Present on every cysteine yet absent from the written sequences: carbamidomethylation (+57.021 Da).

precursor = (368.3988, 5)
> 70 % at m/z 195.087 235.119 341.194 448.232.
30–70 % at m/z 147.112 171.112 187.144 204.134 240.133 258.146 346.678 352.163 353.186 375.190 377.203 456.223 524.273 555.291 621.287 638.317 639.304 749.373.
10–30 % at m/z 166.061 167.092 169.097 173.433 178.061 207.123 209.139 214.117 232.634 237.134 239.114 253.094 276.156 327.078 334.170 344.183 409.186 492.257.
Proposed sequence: (ac)-SKPHVNIGTIGHVDHGK (85%)
PTMs: acetylation on the N-terminus
Chemical formula: C80H128N26O24
Precursor error: -1.0 ppm
Intensity explained: 45%
Backbone bonds with an ion: 10 of 16
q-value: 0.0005
Protein: Elongation factor Tu (tuf, Q8R603)
Position in protein: 9-25
Organism: Fusobacterium nucleatum
Neutral mass: 1836.958 Da
Peaks accounted for:
| m/z | ion |
|---|---|
| 147.112 | y1 |
| 169.097 | b3-H2O++ |
| 204.134 | y2 |
| 240.133 | b2-H2O |
| 258.146 | b2 |
| 341.194 | y3 |
| 344.183 | b6-H2O++ |
| 346.678 | y6++ |
| 352.163 | int(HVD) |
| 353.186 | b6++ |
| 375.190 | y7++ |
| 409.186 | int(GHVD) |
| 448.232 | int(PHVN) |
| 456.223 | y4 |
| 492.257 | b4 |
| 555.291 | y5 |
| 749.373 | y7 |

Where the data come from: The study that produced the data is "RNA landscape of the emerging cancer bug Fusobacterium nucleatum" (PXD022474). Sample from Fusobacterium nucleatum subsp. nucleatum ATCC 23726. Recorded for this sample: strain: ATCC 23726. Digested with trypsin. Instrument: Orbitrap Fusion; fragmentation: HCD.